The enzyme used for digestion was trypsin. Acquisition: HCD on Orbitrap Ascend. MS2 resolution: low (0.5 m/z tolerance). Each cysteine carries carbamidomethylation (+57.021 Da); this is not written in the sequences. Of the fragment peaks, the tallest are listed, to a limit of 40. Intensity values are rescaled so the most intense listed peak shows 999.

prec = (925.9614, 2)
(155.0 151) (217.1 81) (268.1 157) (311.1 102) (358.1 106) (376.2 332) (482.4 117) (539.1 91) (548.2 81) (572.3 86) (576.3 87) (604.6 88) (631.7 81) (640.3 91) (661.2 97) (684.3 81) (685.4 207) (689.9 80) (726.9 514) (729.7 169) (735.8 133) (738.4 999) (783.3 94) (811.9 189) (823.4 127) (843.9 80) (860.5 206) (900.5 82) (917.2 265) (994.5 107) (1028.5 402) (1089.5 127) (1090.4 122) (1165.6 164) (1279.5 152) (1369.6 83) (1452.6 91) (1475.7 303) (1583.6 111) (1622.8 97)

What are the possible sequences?
1. MPFPVNHGASSEDTLLK[+8.0142] (99%)

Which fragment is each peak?
155.0 [y1], 268.1 [y2], 358.1 [b3-H2O], 376.2 [b3], 482.4 [y4], 572.3 [b5], 640.3 [y12²⁺], 685.4 [b13²⁺], 689.9 [y13²⁺], 726.9 [b14-H2O²⁺], 735.8 [b14²⁺], 738.4 [y14²⁺], 811.9 [y15²⁺], 823.4 [b7], 860.5 [y16²⁺], 900.5 [y8], 917.2 [parent-H2O²⁺], 1028.5 [y10], 1165.6 [y11], 1279.5 [y12], 1369.6 [b13], 1452.6 [b14-H2O], 1475.7 [y14], 1622.8 [y15]

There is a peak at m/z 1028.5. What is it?
m/z 1028.5 is assigned as y10, that is, the last 10 residues (GASSEDTLLK), charge 1+.

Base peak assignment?
The peak at m/z 738.4 is assigned to y14²⁺, which represents the last 14 residues (PVNHGASSEDTLLK), charge 2+.